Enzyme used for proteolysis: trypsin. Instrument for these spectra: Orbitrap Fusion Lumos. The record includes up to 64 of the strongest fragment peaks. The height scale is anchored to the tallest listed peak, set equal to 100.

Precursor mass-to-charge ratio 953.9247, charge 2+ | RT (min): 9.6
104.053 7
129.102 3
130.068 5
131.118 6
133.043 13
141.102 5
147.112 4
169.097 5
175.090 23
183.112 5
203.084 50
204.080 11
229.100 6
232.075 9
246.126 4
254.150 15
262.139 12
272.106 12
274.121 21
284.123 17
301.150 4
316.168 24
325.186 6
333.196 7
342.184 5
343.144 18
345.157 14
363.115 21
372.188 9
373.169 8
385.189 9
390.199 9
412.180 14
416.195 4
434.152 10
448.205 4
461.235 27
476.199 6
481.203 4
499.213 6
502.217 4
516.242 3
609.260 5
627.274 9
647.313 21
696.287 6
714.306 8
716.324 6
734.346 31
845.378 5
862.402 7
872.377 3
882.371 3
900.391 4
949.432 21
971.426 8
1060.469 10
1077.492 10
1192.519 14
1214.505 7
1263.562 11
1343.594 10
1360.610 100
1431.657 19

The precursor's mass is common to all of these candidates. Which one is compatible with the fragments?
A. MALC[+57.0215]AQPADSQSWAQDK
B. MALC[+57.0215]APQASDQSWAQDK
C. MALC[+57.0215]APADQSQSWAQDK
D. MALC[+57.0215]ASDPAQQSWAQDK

C. Matched fragment ions of the b and y series: 14 for A, 14 for B, 17 for C and 13 for D.

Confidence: 0.99
Marked peaks: 104.053 [M immonium], 129.102 [y1-H2O], 133.043 [C(cam) immonium], 141.102 [int. AP-CO], 147.112 [y1], 169.097 [int. AP], 175.090 [a2], 203.084 [b2], 204.080 [int. C[+57.0215]A-CO], 232.075 [int. C[+57.0215]A], 246.126 [int. LC[+57.0215]-CO], 262.139 [y2], 274.121 [int. LC[+57.0215]], 284.123 [int. PAD], 316.168 [b3], 345.157 [int. ALC[+57.0215]], 372.188 [y3-H2O], 373.169 [y3-NH3], 390.199 [y3], 412.180 [int. PADQ], 416.195 [int. ALC[+57.0215]A], 448.205 [a4], 461.235 [y4], 476.199 [b4], 499.213 [int. PADQS], 627.274 [int. PADQSQ], 647.313 [y5], 716.324 [y13 2+], 734.346 [y6], 845.378 [y7-NH3], 862.402 [y7], 949.432 [y8], 1060.469 [y9-NH3], 1077.492 [y9], 1192.519 [y10], 1263.562 [y11], 1343.594 [y12-NH3], 1360.610 [y12], 1431.657 [y13]